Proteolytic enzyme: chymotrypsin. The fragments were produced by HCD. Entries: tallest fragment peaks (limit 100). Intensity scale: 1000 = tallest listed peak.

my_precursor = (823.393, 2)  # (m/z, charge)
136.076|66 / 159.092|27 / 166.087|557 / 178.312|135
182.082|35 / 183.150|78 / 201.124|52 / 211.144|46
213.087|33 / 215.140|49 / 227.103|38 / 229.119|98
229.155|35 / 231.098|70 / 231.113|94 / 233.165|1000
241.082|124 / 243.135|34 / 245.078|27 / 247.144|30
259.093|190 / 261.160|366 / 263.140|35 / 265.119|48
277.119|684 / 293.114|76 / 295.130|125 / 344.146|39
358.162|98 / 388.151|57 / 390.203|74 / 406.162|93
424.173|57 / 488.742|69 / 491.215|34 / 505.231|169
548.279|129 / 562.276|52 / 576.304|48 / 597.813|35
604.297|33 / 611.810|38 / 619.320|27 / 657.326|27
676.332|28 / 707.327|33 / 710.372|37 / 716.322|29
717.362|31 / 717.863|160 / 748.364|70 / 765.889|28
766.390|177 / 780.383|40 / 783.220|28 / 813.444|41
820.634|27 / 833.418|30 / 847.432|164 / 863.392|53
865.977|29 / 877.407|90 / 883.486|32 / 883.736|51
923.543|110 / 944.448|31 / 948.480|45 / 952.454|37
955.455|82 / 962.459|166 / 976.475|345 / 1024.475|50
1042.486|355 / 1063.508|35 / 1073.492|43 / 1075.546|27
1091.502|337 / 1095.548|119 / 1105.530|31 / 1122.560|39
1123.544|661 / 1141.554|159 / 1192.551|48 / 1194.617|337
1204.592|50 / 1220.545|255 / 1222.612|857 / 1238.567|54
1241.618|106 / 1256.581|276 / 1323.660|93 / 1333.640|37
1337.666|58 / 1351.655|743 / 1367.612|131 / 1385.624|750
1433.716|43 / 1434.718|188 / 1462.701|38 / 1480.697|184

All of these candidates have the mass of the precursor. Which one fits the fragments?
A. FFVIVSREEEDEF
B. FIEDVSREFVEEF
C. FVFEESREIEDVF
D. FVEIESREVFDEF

Answer B: FIEDVSREFVEEF. Matched b and y ions stand at 5 for A, 22 for B, 6 for C and 6 for D.

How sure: 0.99
Fragment matches: 166.087: y1+, 201.124: int(VE-CO), 215.140: int(IE-CO), 229.119: int(VE), 231.098: int(EE-CO), 233.165: a2+, 241.082: int(EE-H2O), 243.135: int(IE), 245.078: int(ED), 247.144: int(FV), 259.093: int(EE), 261.160: b2+, 277.119: y2-H2O+, 295.130: y2+, 344.146: int(EDV), 358.162: int(IED), 390.203: b3+, 406.162: y3-H2O+, 424.173: y3+, 488.742: b8++, 505.231: b4+, 562.276: b9++, 576.304: a5+, 604.297: b5+, 611.810: b10++, 676.332: b11++, 847.432: b7+, 948.480: a8+, 955.455: y7+, 976.475: b8+, 1024.475: y8-H2O+, 1042.486: y8+, 1095.548: a9+, 1105.530: b9-H2O+, 1123.544: b9+, 1141.554: y9+, 1194.617: a10+, 1204.592: b10-H2O+, 1222.612: b10+, 1238.567: y10-H2O+, 1256.581: y10+, 1323.660: a11+, 1333.640: b11-H2O+, 1351.655: b11+, 1367.612: y11-H2O+, 1385.624: y11+, 1462.701: b12-H2O+, 1480.697: b12+